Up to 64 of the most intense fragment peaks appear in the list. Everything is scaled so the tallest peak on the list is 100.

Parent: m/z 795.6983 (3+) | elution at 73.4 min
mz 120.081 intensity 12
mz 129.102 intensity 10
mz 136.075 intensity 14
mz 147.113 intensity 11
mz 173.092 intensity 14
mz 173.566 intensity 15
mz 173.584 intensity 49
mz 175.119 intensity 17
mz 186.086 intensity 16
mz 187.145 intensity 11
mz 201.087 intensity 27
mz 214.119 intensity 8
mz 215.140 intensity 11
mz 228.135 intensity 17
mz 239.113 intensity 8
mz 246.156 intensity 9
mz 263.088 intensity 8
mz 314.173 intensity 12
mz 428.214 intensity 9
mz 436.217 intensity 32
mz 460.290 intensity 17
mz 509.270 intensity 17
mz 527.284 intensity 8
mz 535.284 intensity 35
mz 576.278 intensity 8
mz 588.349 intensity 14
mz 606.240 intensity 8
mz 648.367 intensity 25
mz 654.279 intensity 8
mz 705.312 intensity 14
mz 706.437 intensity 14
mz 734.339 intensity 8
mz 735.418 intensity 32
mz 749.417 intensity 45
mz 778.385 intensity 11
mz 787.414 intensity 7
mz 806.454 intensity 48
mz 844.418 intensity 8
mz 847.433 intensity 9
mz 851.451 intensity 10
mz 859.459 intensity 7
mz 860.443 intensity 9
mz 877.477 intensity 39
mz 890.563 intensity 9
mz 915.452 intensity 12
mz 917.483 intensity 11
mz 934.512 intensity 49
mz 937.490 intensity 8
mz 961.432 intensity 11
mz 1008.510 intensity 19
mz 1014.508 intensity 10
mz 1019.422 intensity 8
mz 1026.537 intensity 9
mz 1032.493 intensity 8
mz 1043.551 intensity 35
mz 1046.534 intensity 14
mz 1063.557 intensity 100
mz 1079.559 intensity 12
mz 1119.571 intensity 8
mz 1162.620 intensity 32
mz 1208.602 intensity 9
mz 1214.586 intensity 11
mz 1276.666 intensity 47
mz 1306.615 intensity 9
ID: MMSQQVQQSEEAMQTLVSSSR
Confidence in the match: confident
Also possible: none close
Mods: none | Calculated monoisotopic mass: 2384.0770 Da | Explained intensity: 26% | Backbone bonds with an ion: 13 of 20 | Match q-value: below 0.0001 | Observed mass: 2384.073 Da | Residues whose order the peaks leave open: S3-Q5, S9-E10
Fragment matches:
175.119,y1+
263.088,b2+
436.217,y4+
535.284,y5+
606.240,b5+
648.367,y6+
705.312,b6+
749.417,y7+
859.459,y8-H2O+
860.443,y8-NH3+
877.477,y8+
961.432,b8+
1008.510,y9+
1079.559,y10+
1208.602,y11+
Likely co-fragmented peptide: EAINVEQAFQTIAR (2+), giving b2+ 201.087, y2+ 246.156, b3+ 314.173, b4+ 428.214, y4+ 460.290, b5+ 527.284, y5+ 588.349, y6+ 735.418, y7+ 806.454, y8+ 934.512, y9+ 1063.557, y10+ 1162.620, y11+ 1276.666

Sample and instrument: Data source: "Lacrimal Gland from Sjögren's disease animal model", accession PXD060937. Sample organism: Mus musculus. Conditions of this sample: material: lacrimal gland; strain: BALB/c; health: healthy control; time: 38 weeks of age; extract: urea lysate, S-Trap tryptic digest. Protease used: trypsin. Fragmentation was carried out by HCD, with Orbitrap Fusion ETD as the instrument.